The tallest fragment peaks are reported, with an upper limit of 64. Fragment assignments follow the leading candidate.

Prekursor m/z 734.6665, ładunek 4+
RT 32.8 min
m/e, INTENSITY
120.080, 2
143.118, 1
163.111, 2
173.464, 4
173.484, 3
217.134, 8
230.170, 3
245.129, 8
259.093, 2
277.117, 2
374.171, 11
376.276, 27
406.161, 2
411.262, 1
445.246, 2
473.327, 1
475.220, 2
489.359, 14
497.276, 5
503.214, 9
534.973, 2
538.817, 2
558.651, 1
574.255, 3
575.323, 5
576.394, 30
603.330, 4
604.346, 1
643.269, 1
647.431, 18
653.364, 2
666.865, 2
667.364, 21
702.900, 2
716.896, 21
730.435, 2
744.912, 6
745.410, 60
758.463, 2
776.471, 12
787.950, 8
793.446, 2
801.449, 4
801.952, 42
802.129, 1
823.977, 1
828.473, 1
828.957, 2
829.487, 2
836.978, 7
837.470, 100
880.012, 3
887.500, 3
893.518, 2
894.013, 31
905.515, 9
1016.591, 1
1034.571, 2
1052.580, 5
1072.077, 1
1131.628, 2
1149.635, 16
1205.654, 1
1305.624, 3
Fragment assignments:
mz,ion
120.080,immonium F
217.134,internal PF-CO
230.170,whole tag
245.129,internal PF
259.093,internal EE
277.117,internal FE
374.171,internal PFE
376.276,y1
406.161,internal FEE
489.359,y2
503.214,internal PFEE
538.817,b5++
574.255,internal PFEEA
575.323,y8++
576.394,y3
603.330,b6++
647.431,y4
667.364,b7++
716.896,b8++
745.410,b9++
758.463,y5-H2O
776.471,y5
793.446,b10-NH3++
801.952,b10++
828.473,b11-H2O++
828.957,b11-NH3++
837.470,b11++
887.500,y6-H2O
894.013,b12++
905.515,y6
1034.571,y7-H2O
1052.580,y7
1072.077,b15-NH3++
1131.628,y8-H2O
1149.635,y8
1205.654,b6
Match: [+229.1629]-LK[+229.1629]ESC[+57.0215]EQVGIALPFEEASLK[+229.1629]
Est. probability: 0.99
Could also be: none
Mods: a TMT 6/10/11-plex tag on the N-terminus, a TMT 6/10/11-plex tag on K2, carbamidomethylation on C5 and a TMT 6/10/11-plex tag on K20
Formula: C123[13C]12H222N27[15N]3O39S
Precursor error: +0.8 ppm
Share of listed intensity explained: 87%
Backbone bonds with an ion: 15 of 19
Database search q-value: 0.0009
Protein match: Uncharacterized protein (CHLRE_13g576400v5, A8HT91)
Location: 147-166
Taxon: Chlamydomonas reinhardtii
Precursor neutral mass: 2934.637 Da
Stretches of unproven order: L1-C5

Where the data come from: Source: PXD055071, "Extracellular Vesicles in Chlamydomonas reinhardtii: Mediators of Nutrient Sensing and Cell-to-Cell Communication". Taxon: Chlamydomonas reinhardtii. Recorded for this sample: material: extracellular vesicles from culture medium. Proteolytic enzyme: trypsin. Spectra from Orbitrap Fusion, fragmentation method HCD.